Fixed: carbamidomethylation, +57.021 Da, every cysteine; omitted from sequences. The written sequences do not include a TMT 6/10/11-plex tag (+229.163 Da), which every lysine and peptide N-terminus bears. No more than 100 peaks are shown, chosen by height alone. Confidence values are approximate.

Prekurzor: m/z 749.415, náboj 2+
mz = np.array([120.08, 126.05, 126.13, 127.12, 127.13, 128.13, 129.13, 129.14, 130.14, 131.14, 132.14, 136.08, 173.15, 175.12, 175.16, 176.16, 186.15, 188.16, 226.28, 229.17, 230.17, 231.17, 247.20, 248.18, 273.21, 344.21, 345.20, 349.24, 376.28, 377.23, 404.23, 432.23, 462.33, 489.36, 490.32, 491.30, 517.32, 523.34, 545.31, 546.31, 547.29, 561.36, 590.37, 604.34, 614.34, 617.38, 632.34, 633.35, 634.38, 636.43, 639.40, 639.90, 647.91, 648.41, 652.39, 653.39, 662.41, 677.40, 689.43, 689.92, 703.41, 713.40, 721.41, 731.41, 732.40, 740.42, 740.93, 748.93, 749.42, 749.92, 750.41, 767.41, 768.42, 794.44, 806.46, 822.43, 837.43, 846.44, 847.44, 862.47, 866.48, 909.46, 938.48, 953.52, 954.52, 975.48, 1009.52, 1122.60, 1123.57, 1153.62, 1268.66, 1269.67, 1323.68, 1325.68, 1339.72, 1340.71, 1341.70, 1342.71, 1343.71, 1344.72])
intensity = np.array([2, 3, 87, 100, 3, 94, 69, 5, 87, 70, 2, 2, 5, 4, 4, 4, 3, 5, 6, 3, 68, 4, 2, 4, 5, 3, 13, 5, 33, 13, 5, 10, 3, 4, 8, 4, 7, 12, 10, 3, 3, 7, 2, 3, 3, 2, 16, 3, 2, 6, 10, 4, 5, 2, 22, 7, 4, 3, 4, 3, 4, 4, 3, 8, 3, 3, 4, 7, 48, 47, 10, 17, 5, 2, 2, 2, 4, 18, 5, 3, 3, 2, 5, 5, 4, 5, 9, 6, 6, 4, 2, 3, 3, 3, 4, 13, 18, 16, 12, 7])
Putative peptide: DSLSVN[+0.9840]EFK (confident, 99%)
Modifications: deamidation on N6
Elemental formula: C61[13C]8H110N12[15N]2O22
Monoisotopic mass: 1496.8128 Da
Bonds covered: 8 of 8
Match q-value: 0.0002
Neutral mass: 1496.815 Da
Peaks accounted for:
imm(F): 120.08
tag reporter: 126.13
tag reporter: 127.12
tag reporter: 127.13
tag reporter: 128.13
tag reporter: 129.13
tag reporter: 129.14
tag reporter: 130.14
tag reporter: 131.14
tag reporter+i: 132.14
tag ion: 230.17
tag ion+i: 231.17
b1: 345.20
y1: 376.28
a2: 404.23
b2: 432.23
a3: 517.32
y2: 523.34
b3: 545.31
b4-H2O: 614.34
b4: 632.34
b4+i: 633.35
y3-H2O: 634.38
y3: 652.39
y3+i: 653.39
a5: 703.41
b5-H2O: 713.40
b5: 731.41
parent²⁺: 749.42
parent²⁺+i: 749.92
y4: 767.41
y4+i: 768.42
b6: 846.44
b6+i: 847.44
y5: 866.48
y6: 953.52
y6+i: 954.52
b7: 975.48
y8: 1153.62

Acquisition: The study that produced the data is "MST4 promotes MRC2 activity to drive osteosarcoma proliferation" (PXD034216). The sample is from Homo sapiens. Digest: trypsin. The instrument was Orbitrap Fusion, and the fragmentation method was HCD.